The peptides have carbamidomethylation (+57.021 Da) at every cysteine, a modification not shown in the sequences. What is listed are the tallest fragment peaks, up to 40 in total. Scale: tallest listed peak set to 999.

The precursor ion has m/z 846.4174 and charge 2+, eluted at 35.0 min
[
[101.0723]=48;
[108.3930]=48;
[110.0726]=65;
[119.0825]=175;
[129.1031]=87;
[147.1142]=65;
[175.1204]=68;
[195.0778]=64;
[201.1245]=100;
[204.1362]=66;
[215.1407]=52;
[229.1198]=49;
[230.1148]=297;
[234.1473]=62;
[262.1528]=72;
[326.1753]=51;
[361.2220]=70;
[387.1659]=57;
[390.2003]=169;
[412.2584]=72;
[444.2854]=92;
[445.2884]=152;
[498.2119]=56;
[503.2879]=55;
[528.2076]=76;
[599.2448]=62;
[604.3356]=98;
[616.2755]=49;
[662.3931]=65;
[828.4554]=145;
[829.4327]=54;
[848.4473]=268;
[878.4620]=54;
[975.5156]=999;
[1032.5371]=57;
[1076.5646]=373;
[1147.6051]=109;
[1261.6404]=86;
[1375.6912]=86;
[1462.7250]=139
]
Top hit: TQSNNATPSETTVVSR (confidence 99%)
Mods: none | Elemental formula: C67H114N22O29 | Theoretical neutral mass: 1690.8122 Da | Share of listed intensity explained: 58% | Cleavages seen: 11 of 15 | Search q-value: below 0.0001 | Protein: RNA cytidine acetyltransferase (NAT10, Q5A6P2) | Position in protein: 432-447 | Species: Candida albicans | Stretches of unproven order: T1-Q2, S9-E10, T11-V13
Fragment matches:
[
[101.0723]=48 [imm(Q)];
[108.3930]=48 [unassigned];
[110.0726]=65 [unassigned];
[119.0825]=175 [unassigned];
[129.1031]=87 [unassigned];
[147.1142]=65 [unassigned];
[175.1204]=68 [y(1)];
[195.0778]=64 [unassigned];
[201.1245]=100 [internal-TV];
[204.1362]=66 [unassigned];
[215.1407]=52 [unassigned];
[229.1198]=49 [unassigned];
[230.1148]=297 [b(2)];
[234.1473]=62 [unassigned];
[262.1528]=72 [y(2)];
[326.1753]=51 [unassigned];
[361.2220]=70 [y(3)];
[387.1659]=57 [internal-SNNA];
[390.2003]=169 [unassigned];
[412.2584]=72 [unassigned];
[444.2854]=92 [unassigned];
[445.2884]=152 [unassigned];
[498.2119]=56 [unassigned];
[503.2879]=55 [unassigned];
[528.2076]=76 [b(5)-NH3];
[599.2448]=62 [b(6)-NH3];
[604.3356]=98 [unassigned];
[616.2755]=49 [b(6)];
[662.3931]=65 [y(6)];
[828.4554]=145 [unassigned];
[829.4327]=54 [unassigned];
[848.4473]=268 [unassigned];
[878.4620]=54 [y(8)];
[975.5156]=999 [y(9)];
[1032.5371]=57 [unassigned];
[1076.5646]=373 [y(10)];
[1147.6051]=109 [y(11)];
[1261.6404]=86 [y(12)];
[1375.6912]=86 [y(13)];
[1462.7250]=139 [y(14)]
]

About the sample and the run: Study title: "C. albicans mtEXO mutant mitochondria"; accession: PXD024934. Sample species: Candida albicans. The sample was digested using trypsin. Instrument: LTQ Orbitrap Elite (fragmentation by HCD).